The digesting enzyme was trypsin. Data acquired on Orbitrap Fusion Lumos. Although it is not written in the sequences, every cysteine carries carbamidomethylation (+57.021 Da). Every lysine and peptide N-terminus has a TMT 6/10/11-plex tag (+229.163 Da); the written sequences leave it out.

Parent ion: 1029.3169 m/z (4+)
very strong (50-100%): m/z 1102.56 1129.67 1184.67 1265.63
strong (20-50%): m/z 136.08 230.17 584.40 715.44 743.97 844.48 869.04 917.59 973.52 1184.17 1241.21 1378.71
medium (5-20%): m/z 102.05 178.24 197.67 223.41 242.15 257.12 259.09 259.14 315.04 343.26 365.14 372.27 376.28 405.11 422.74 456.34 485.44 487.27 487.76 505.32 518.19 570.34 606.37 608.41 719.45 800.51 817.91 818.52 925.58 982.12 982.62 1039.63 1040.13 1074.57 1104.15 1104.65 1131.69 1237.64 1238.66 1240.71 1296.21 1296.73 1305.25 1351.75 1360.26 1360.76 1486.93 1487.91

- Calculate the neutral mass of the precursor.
  Mass (neutral) 4113.238 Da, computed as (m/z − 1.00728) × 4.

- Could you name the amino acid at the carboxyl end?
  K = lysine.

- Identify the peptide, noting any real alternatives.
  ILQMEEEYIQQLCEDIIHLKPDVVITEK, very high, 99%

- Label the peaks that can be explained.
  376.28 [y1], 505.32 [y2], 606.37 [y3], 719.45 [y4], 818.52 [y5], 917.59 [y6], 1129.67 [y8], 1486.93 [y9], 743.97 [y9^2], 800.51 [y10^2], 869.04 [y11^2], 925.58 [y12^2], 982.12 [y13^2], 1039.63 [y14^2], 1104.15 [y15^2], 1184.17 [y16^2], 1240.71 [y17^2], 343.26 [b1], 456.34 [b2], 584.40 [b3], 715.44 [b4], 844.48 [b5], 973.52 [b6], 1102.56 [b7], 1265.63 [b8], 1378.71 [b9], 1360.26 [y19-NH3^2], 1074.57 [a7], 242.15 [int(LQ)], 257.12 [int(QQ)], 259.09 [int(EE)], 405.11 [int(CED)], 518.19 [int(QMEE)], 570.34 [int(KPD)], 608.41 [int(HLK)], 102.05 [Imm-E], 136.08 [Imm-Y], 230.17 [tag ion], 982.62 [y13^2 iso1], 1040.13 [y14^2 iso1], 1104.65 [y15^2 iso1], 1184.67 [y16^2 iso1], 1241.21 [y17^2 iso1], 1360.76 [y19-NH3^2 iso1]

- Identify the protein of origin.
  T-complex protein 1 subunit gamma (CCT3, A0ABI7XF76), residues 267 to 294.